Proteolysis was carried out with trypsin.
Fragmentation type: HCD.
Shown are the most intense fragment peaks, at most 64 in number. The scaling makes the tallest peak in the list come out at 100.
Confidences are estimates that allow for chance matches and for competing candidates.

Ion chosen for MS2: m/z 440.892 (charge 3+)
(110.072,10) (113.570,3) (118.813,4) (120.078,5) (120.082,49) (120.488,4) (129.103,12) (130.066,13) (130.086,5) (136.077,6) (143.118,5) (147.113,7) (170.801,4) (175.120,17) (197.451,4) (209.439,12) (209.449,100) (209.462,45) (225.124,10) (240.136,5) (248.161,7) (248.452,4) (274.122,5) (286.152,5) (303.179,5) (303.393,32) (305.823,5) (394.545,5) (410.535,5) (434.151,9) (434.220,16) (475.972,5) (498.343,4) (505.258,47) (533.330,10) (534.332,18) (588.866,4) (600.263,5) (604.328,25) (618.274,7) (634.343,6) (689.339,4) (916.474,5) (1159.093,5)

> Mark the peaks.
- 175.120: y1+
- 303.179: y2+
- 434.220: y3+
- 505.258: y4+
- 604.328: y5+
- 434.151: b3+
- 618.274: b5+
- 286.152: y2-NH3+
- 600.263: b5-H2O+

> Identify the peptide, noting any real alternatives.
1. C(cam)SWLAVVAMQR, firm

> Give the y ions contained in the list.
y1, y2, y3, y4 and y5.

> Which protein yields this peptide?
Farnesyl pyrophosphate synthase (Fpps, Q7KN61), residues 333 to 343.

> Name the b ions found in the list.
b3 and b5.

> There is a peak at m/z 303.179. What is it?
The peak at m/z 303.179 is assigned to y2+, which represents the last 2 residues (QR), charge 1+.